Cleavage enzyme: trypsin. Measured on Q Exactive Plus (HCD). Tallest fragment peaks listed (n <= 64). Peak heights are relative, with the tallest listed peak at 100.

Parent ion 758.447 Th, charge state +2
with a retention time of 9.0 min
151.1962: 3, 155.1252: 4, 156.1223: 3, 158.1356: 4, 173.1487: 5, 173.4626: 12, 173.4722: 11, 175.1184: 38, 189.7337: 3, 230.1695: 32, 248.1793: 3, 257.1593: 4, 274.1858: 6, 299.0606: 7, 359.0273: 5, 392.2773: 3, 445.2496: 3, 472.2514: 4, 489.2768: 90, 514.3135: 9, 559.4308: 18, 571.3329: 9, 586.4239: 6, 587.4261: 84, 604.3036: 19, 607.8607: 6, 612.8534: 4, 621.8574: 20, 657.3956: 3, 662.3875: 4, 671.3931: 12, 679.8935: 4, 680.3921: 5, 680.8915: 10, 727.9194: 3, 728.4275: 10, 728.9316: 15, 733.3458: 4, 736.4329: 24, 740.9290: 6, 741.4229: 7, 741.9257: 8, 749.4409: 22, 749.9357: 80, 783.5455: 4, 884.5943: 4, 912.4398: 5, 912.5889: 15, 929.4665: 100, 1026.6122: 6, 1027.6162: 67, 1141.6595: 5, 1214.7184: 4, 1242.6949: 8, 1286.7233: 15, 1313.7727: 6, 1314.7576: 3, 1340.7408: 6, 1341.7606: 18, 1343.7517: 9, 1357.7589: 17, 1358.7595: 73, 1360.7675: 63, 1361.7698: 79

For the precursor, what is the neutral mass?
1514.879 Da, the result of (m/z minus 1.00728) times 2.

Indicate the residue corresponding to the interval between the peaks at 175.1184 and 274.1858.
Delta = 99.0674; match: valine (V) (residue mass 99.0684).

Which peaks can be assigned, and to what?
175.1184 y1, 230.1695 cleaved tag, 257.1593 y2-NH3, 274.1858 y2, 472.2514 y4-NH3, 489.2768 y4, 514.3135 b5^2+, 559.4308 a1, 571.3329 b6^2+, 587.4261 b1, 604.3036 y5, 612.8534 b7-H2O^2+, 621.8574 b7^2+, 662.3875 b8-H2O^2+, 671.3931 b8^2+, 733.3458 y6, 749.4409 prec-H2O^2+, 749.9357 prec-NH3^2+, 783.5455 b3, 884.5943 a4, 912.4398 y8-NH3, 912.5889 b4, 929.4665 y8, 1027.6162 b5, 1141.6595 b6, 1214.7184 a7, 1242.6949 b7

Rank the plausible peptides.
[+229.1629]-K[+229.1629]PVEDNTVR
Posterior probability: 0.99

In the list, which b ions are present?
b1, b3, b4, b5, b6, b7 and b8.